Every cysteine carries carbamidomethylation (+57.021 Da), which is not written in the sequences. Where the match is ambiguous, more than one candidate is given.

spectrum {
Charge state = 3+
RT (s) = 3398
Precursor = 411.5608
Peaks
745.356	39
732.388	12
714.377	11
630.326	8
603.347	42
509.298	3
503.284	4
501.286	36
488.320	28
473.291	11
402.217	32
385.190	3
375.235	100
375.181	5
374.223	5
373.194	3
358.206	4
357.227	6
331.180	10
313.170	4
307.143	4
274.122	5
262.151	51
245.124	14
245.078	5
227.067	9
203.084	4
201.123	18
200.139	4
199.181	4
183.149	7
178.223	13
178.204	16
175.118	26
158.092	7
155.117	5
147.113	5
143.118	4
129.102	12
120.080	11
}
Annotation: 175.118 [y1 +R]; 262.151 [y2 +S]; 375.235 [y3 +I]; 488.320 [y4 +I]; 603.347 [y5 +D]; 732.388 [y6 +E]; 200.139 [b2 +KA]; 331.180 [b3 +M]; 402.217 [b4 +A]; 501.286 [b5 +V]; 630.326 [b6 +E]; 745.356 [b7 +D]; 158.092 [y1-NH3]; 245.124 [y2-NH3]; 357.227 [y3-H2O]; 358.206 [y3-NH3]; 714.377 [y6-H2O]; 313.170 [b3-H2O]; 385.190 [b4-NH3]; 374.223 [a4]; 473.291 [a5]; 201.123 [int IS]; 203.084 [int AM]; 227.067 [int ED-H2O]; 245.078 [int ED]; 274.122 [int AMA]; 373.194 [int AMAV]
Putative peptide: KAMAVEDIISR (0.99)
Modified residues: none
Backbone bonds with an ion: 9 of 10
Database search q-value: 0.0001

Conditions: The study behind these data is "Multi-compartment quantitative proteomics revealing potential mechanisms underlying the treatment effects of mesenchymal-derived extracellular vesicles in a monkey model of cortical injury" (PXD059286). Species sampled: Macaca mulatta. Sample details: material: depleted plasma; health: cortical injury of primary motor cortex; time: 14 days after injury (before second infusion). Digestion enzyme: trypsin. These are HCD spectra acquired on Orbitrap Fusion Lumos.